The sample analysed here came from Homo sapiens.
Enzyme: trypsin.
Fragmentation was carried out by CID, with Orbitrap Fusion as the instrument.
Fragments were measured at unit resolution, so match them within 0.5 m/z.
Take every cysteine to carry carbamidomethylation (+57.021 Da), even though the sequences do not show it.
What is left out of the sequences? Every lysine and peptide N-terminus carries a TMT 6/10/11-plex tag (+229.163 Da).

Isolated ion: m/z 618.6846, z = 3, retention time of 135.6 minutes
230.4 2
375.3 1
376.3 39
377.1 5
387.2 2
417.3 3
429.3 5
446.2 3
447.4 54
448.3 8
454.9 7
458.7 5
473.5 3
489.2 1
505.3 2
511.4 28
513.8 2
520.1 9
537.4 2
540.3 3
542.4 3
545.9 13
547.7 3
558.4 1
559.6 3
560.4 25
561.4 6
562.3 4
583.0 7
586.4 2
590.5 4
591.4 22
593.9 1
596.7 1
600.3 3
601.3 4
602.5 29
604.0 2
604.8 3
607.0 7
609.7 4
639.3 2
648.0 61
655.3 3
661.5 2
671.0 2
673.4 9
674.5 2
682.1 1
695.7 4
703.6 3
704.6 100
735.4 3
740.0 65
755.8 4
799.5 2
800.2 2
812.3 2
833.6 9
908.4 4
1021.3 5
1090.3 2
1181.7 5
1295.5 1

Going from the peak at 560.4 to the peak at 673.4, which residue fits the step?
The residue mass of leucine or isoleucine (L/I) is 113.1, which matches the gap of 113.0.

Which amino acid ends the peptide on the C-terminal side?
K = lysine.

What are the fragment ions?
[(376.3, "y1"), (447.4, "y2"), (560.4, "y3"), (673.4, "y4"), (833.6, "y5"), (417.3, "y5(2+)"), (908.4, "b5"), (454.9, "b5(2+)"), (511.4, "b6(2+)"), (1181.7, "b7"), (591.4, "b7(2+)"), (648.0, "b8(2+)"), (704.6, "b9(2+)"), (740.0, "b10(2+)"), (429.3, "y2-H2O"), (542.4, "y3-H2O"), (377.1, "y1 iso1"), (448.3, "y2 iso1"), (561.4, "y3 iso1"), (674.5, "y4 iso1")]

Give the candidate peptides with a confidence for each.
IYCQNLCLLAK (confidence 99%)

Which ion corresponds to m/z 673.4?
That peak, m/z 673.4, is y4: the last 4 residues (LLAK), charge 1+.

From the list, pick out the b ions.
b5, b6, b7, b8, b9 and b10.